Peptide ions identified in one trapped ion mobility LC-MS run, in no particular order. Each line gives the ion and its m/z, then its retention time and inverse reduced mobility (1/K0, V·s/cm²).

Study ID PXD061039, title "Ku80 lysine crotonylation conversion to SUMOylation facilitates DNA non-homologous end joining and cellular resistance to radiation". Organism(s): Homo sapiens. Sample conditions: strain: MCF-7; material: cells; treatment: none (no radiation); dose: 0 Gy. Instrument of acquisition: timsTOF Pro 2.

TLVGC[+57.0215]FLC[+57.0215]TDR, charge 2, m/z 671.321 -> 1/K0 0.981, RT 45.9 min
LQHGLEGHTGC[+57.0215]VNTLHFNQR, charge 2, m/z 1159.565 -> 1/K0 1.257, RT 15.0 min
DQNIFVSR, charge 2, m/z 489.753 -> 1/K0 0.834, RT 19.8 min
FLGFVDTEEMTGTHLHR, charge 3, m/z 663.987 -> 1/K0 0.915, RT 44.7 min
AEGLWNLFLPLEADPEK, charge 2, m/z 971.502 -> 1/K0 1.166, RT 86.4 min
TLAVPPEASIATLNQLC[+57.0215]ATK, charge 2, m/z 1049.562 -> 1/K0 1.239, RT 63.6 min
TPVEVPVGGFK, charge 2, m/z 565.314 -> 1/K0 0.874, RT 34.4 min
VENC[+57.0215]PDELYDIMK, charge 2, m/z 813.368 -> 1/K0 1.057, RT 48.9 min
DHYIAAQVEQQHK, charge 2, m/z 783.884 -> 1/K0 1.077, RT 6.9 min
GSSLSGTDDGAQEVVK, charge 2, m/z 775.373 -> 1/K0 1.027, RT 14.8 min
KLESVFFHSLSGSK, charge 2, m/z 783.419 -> 1/K0 1.060, RT 29.8 min
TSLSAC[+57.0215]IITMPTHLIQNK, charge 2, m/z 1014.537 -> 1/K0 1.278, RT 59.0 min
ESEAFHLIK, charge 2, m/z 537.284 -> 1/K0 0.895, RT 20.1 min
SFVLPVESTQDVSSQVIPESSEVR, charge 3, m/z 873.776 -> 1/K0 0.987, RT 65.0 min
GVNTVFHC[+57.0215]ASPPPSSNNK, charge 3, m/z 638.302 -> 1/K0 0.861, RT 13.2 min
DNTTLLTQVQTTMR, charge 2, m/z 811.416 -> 1/K0 1.076, RT 49.2 min
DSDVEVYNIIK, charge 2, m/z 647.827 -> 1/K0 0.958, RT 46.5 min
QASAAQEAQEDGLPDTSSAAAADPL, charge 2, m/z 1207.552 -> 1/K0 1.290, RT 50.1 min
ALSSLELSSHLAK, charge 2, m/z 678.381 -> 1/K0 1.050, RT 27.2 min
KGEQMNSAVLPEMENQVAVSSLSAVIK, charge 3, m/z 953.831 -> 1/K0 1.050, RT 70.5 min
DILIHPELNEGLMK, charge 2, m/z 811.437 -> 1/K0 1.108, RT 52.9 min
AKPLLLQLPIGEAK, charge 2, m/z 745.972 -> 1/K0 1.058, RT 52.5 min
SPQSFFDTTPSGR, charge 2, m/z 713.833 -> 1/K0 0.990, RT 29.5 min
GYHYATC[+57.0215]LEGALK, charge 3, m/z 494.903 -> 1/K0 0.774, RT 26.7 min
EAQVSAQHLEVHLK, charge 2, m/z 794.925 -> 1/K0 1.096, RT 16.7 min
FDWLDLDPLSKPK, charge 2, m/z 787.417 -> 1/K0 1.134, RT 72.4 min
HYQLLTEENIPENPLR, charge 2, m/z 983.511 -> 1/K0 1.183, RT 46.8 min
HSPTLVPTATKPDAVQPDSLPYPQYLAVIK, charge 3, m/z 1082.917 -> 1/K0 1.104, RT 62.8 min
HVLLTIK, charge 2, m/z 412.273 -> 1/K0 0.832, RT 13.8 min
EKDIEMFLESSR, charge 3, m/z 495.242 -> 1/K0 0.801, RT 37.0 min
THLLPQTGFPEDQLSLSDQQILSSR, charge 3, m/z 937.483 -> 1/K0 1.009, RT 63.5 min
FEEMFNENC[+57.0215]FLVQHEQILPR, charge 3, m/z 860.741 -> 1/K0 0.989, RT 64.9 min
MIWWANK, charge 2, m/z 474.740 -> 1/K0 0.791, RT 37.0 min
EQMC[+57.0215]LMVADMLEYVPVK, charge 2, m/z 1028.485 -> 1/K0 1.215, RT 84.1 min
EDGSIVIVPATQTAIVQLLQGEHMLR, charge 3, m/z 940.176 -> 1/K0 1.151, RT 83.5 min
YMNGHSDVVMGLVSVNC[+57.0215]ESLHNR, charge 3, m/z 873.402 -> 1/K0 1.114, RT 41.1 min
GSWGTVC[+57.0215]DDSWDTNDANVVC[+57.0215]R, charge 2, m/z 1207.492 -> 1/K0 1.247, RT 46.3 min
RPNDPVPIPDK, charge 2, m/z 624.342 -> 1/K0 0.917, RT 13.9 min
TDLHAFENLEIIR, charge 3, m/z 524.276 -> 1/K0 0.831, RT 55.6 min
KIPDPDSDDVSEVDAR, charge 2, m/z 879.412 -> 1/K0 1.074, RT 19.9 min
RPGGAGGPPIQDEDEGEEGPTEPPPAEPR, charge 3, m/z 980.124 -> 1/K0 1.009, RT 21.9 min
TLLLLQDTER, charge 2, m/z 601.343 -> 1/K0 0.927, RT 42.6 min
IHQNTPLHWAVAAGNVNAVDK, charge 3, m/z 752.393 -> 1/K0 0.924, RT 31.4 min
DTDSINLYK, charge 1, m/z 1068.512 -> 1/K0 1.107, RT 22.2 min
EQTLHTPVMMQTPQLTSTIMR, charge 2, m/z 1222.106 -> 1/K0 1.309, RT 56.4 min
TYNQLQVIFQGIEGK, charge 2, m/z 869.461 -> 1/K0 1.090, RT 72.4 min
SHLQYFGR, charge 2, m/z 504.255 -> 1/K0 0.852, RT 9.3 min
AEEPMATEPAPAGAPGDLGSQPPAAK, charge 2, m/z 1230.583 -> 1/K0 1.312, RT 33.1 min
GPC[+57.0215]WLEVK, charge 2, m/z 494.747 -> 1/K0 0.845, RT 31.1 min